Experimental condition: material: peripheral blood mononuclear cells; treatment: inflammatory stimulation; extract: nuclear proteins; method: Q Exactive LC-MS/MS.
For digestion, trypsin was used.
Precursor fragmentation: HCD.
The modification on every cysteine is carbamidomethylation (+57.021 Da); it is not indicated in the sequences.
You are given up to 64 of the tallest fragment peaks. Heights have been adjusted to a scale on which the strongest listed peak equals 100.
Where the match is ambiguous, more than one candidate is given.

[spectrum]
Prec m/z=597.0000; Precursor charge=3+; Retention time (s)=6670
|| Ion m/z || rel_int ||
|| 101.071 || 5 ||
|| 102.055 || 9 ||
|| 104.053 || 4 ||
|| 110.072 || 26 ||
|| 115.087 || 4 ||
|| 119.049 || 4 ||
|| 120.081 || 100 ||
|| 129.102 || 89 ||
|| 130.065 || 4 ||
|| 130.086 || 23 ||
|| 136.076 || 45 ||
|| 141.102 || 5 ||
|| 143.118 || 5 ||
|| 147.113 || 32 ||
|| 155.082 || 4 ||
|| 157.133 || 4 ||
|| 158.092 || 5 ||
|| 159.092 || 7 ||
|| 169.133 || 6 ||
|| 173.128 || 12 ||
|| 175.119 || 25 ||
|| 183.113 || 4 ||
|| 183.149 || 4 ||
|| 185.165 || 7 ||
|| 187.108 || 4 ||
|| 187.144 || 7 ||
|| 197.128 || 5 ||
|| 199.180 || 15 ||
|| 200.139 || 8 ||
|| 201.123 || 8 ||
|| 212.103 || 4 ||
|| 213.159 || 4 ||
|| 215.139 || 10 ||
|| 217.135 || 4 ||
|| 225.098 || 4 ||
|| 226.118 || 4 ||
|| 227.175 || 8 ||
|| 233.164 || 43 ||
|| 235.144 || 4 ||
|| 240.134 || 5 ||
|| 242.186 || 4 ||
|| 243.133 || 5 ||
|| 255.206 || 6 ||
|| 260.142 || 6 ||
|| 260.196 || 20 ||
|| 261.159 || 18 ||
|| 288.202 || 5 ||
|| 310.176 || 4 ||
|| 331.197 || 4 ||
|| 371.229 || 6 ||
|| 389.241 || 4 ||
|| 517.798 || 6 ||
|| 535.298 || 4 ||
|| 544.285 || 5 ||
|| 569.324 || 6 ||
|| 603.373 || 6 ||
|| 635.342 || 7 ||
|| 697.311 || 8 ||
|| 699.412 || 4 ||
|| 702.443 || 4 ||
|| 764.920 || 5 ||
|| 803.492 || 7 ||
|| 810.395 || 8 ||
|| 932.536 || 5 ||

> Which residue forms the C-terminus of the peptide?
K, that is, lysine.

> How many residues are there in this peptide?
15 residues long.

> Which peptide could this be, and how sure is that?
FLMKLSHETVTIELK (confident)

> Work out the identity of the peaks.
m/z 102.06: immonium E
m/z 104.05: immonium M
m/z 110.07: immonium H
m/z 120.08: immonium F
m/z 129.10: y1-H2O
m/z 130.09: y1-NH3
m/z 147.11: y1
m/z 173.13: internal LS-CO
m/z 183.11: internal LS-H2O
m/z 187.14: internal TI-CO
m/z 197.13: internal TI-H2O
m/z 201.12: internal LS
m/z 215.14: internal TI
m/z 225.10: internal SH
m/z 233.16: a2
m/z 242.19: y2-H2O
m/z 243.13: internal IE
m/z 260.14: internal MK
m/z 260.20: y2
m/z 261.16: b2
m/z 371.23: y3-H2O
m/z 389.24: y3
m/z 535.30: y9^2
m/z 544.29: b9^2
m/z 603.37: y5
m/z 635.34: b11-H2O^2
m/z 699.41: y12^2
m/z 702.44: y6
m/z 764.92: y13^2
m/z 803.49: y7
m/z 932.54: y8

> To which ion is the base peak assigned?
m/z 120.081 is due to immonium F, that is, the immonium ion of phenylalanine.